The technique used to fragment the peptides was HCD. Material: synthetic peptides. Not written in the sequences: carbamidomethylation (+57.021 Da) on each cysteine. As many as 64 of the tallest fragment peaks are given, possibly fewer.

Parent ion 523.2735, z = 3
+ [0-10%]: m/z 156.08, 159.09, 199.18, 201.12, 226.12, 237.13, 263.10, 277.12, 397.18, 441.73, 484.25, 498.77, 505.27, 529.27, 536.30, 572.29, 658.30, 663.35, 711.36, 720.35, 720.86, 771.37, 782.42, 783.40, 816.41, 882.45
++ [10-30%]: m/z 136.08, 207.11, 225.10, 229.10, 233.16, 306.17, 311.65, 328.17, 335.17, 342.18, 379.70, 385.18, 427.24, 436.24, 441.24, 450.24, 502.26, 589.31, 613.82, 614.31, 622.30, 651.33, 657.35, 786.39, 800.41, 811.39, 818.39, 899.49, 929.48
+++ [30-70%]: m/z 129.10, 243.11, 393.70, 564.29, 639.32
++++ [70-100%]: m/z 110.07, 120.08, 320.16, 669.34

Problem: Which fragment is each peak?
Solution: y2 +HS 243.11 | y3 +V 342.18 | y4 +V 441.24 | y5 +M 572.29 | y6 +P 669.34 | y6++ 335.17 | y7 +L 782.42 | y8 +F 929.48 | y13++ 720.35 | b5 502.26 | b6 +H 639.32 | b6++ 320.16 | b7 +F 786.39 | b7++ 393.70 | b8 +L 899.49 | b8++ 450.24 | b9++ +P 498.77 | b10++ +M 564.29 | b11++ +V 613.82 | b12++ +V 663.35 | y2-H2O 225.10 | y6-H2O 651.33 | y13-H2O++ 711.36 | b2-NH3 226.12 | b4-H2O++ 207.11 | b5-H2O 484.25 | b6-NH3 622.30 | b6-NH3++ 311.65 | b7-NH3++ 385.18 | b8-NH3 882.45 | b8-NH3++ 441.73 | internal PM 229.10 | internal VH 237.13 | internal PMV 328.17 | internal TSAH 397.18 | internal PMVV 427.24 | imm. H 110.07 | imm. F 120.08 | y13++ 13C 720.86

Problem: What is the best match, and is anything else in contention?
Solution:
#1 KNTSAHFLPMVVHS, probability 99%

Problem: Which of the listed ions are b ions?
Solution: b5, b6, b7, b8, b9, b10, b11 and b12.